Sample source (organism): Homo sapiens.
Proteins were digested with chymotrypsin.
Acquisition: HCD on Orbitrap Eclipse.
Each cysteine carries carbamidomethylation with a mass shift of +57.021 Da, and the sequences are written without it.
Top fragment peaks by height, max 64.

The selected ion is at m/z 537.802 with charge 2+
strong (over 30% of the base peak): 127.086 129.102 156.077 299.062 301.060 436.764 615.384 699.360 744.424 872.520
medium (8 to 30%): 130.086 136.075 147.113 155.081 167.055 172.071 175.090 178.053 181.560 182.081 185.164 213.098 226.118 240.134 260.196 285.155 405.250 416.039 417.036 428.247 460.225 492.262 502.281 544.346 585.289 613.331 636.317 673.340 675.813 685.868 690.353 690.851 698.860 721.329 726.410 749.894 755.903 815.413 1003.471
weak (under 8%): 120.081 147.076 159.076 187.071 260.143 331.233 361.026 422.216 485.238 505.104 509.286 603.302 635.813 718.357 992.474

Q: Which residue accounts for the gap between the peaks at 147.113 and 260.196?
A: The peaks are 113.083 apart, matching leucine or isoleucine (L/I) with residue mass 113.084.

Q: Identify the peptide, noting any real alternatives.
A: AMKEAAAAALK - 0.99

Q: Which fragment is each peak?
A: y1-H2O at 129.102 | y8 at 744.424 | y7 at 615.384 | y9 at 872.520 | y9++ at 436.764 | a2 at 175.090 | b4 at 460.225 | y1 at 147.113 | y8-H2O at 726.410 | b9 at 815.413 | y9-NH3++ at 428.247 | y6 at 544.346 | y2 at 260.196 | b7 at 673.340 | internal AAAA at 285.155 | y1-NH3 at 130.086 | y10++ at 502.281 | y3 at 331.233